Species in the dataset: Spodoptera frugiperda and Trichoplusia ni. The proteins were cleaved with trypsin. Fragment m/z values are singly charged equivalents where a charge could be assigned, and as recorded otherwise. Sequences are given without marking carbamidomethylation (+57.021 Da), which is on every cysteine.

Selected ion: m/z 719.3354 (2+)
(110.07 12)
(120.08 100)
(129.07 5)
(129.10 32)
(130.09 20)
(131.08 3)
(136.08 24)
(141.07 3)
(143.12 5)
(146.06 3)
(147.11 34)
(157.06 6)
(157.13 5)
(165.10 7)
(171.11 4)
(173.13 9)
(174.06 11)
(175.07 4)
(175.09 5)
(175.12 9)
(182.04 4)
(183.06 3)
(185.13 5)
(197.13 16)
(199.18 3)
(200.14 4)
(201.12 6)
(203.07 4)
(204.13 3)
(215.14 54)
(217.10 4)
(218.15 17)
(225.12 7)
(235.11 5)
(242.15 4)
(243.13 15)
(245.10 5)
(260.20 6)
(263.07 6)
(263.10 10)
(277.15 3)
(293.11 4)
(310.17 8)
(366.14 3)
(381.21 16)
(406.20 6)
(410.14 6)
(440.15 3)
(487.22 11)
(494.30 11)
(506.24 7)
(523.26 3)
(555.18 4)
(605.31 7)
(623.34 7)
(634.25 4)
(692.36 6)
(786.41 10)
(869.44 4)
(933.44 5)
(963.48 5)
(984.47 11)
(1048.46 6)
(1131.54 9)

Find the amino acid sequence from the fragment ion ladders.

A neutral mass of 1436.656 Da follows from the precursor at m/z 719.3354 with charge 2+.

Starting from water plus a proton (19.018), the y series reads from the C-terminus:
y1 147.11: +128.09 = K
y2 218.15: +71.04 = A
y3 381.21: +163.06 = Y
y4 494.30: +113.09 = L/I
y5 623.34: +129.04 = E
y6 786.41: +163.07 = Y
y7 933.44: +147.03 = M(+15.99)
y8 1048.46: +115.02 = D
From the last y ion to the whole peptide (MH+): 389.20 = a gap that this step does not resolve

So far the sequence reads <389.20>DM(+15.99)YELYAK, with masses in place of the unread parts. L is written for L/I.

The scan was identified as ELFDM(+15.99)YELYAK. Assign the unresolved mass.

389.20: ELF, 389.195 by calculation
Its calculated mass is 1436.653 Da, and the precursor gives 1436.656.

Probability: 0.99
Peak labels: [(120.08, "imm. F"), (129.10, "y1-18"), (130.09, "y1-17"), (136.08, "imm. Y"), (147.11, "y1"), (200.14, "y2-18"), (201.12, "y2-17"), (215.14, "a2"), (218.15, "y2"), (225.12, "b2-18"), (235.11, "internal YA"), (243.13, "b2"), (263.07, "internal DM(+15.99)"), (263.10, "internal FD"), (277.15, "internal LY"), (293.11, "internal YE"), (381.21, "y3"), (406.20, "internal YEL"), (410.14, "internal FDM(+15.99)"), (440.15, "internal M(+15.99)YE"), (487.22, "b4-18"), (494.30, "y4"), (555.18, "internal DM(+15.99)YE"), (623.34, "y5"), (634.25, "b5-18"), (786.41, "y6"), (869.44, "y7-64"), (933.44, "y7"), (984.47, "y8-64"), (1048.46, "y8"), (1131.54, "y9-64")]